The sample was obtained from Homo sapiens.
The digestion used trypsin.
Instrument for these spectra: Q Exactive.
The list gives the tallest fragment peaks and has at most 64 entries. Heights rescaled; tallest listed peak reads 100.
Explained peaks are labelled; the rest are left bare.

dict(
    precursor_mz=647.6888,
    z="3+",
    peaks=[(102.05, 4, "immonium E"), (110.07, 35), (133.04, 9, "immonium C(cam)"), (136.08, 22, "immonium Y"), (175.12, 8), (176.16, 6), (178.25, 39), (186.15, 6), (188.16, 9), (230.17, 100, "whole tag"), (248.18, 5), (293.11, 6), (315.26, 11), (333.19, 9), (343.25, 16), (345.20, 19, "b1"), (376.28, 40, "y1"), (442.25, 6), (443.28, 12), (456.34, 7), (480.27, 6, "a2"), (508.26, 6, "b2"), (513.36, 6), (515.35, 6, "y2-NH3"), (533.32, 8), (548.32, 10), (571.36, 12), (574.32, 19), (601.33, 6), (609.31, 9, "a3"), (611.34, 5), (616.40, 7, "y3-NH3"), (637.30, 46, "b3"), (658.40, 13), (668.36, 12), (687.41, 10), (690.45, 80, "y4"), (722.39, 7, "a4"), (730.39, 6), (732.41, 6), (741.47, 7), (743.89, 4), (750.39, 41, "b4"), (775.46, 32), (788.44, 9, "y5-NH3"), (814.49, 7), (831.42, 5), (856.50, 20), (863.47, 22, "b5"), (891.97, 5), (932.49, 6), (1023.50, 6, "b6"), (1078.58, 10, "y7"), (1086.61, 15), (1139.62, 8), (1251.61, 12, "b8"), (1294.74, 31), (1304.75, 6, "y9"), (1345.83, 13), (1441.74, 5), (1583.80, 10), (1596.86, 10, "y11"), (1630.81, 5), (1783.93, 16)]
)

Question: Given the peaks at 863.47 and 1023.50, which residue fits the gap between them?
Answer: For a gap of 160.03, the match is cysteine (C) with carbamidomethylation, with residue mass 160.03.

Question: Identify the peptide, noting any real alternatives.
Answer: (tmt)-DYELLC(cam)LDGTRK(tmt) [near certain, 99%]

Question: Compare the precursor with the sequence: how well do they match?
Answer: Calculated m/z 647.6887 implies an error of +0.1 ppm.

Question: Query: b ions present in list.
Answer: b1, b2, b3, b4, b5, b6 and b8.

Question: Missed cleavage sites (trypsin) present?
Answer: Yes, 1; the enzyme did not cut after R11.

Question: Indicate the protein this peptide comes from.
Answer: Serotransferrin (TF, P02787), residues 577 to 588.